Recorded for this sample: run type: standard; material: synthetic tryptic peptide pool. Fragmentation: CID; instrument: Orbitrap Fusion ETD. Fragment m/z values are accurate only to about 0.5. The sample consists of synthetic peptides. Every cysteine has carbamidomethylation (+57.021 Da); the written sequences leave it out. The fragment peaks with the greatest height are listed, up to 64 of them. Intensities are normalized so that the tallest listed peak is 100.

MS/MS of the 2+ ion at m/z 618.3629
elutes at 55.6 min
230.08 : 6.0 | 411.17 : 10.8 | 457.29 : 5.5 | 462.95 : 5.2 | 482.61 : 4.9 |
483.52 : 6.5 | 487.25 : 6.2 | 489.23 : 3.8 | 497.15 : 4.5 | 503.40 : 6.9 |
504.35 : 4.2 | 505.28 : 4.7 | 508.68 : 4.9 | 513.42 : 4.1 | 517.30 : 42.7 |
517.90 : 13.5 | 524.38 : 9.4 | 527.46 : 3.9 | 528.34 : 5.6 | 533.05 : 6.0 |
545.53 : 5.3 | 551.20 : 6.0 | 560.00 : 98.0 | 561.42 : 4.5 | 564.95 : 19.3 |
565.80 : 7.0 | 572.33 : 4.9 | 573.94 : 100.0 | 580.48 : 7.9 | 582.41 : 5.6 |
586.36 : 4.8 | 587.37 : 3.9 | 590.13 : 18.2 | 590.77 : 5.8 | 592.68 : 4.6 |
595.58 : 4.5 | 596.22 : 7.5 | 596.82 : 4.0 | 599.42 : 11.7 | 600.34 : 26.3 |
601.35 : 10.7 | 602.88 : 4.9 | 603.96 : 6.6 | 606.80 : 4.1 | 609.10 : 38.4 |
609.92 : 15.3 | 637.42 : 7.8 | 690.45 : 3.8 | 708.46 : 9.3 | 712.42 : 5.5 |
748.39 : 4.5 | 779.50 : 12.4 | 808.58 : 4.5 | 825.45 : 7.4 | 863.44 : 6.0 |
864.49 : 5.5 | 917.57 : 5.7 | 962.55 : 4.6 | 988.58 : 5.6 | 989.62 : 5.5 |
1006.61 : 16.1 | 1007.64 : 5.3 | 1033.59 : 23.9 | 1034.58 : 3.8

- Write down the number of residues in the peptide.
  Peptide length = 12 residues.

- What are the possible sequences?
  #1 TQNLAALLHAIA [99%]

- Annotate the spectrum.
    411.17 y4
  524.38 y5
  637.42 y6
  708.46 y7
  779.50 y8
  1006.61 y10
  230.08 b2
  457.29 b4
  528.34 b5
  599.42 b6
  712.42 b7
  825.45 b8
  962.55 b9
  1033.59 b10
  517.30 b10^2
  573.94 b11^2
  690.45 y7-H2O
  988.58 y10-H2O
  564.95 b11-H2O^2
  609.10 precursor-H2O^2
  1007.64 y10 isotope
  1034.58 b10 isotope

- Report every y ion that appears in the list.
  y4, y5, y6, y7, y8 and y10.

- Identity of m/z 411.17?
  Identity of m/z 411.17: y4 - the last 4 residues (HAIA), charge 1+.

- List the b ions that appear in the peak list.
  b2, b4, b5, b6, b7, b8, b9, b10 and b11.

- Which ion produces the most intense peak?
  The peak at m/z 573.94 is b11^2: the first 11 residues (TQNLAALLHAI), charge 2+.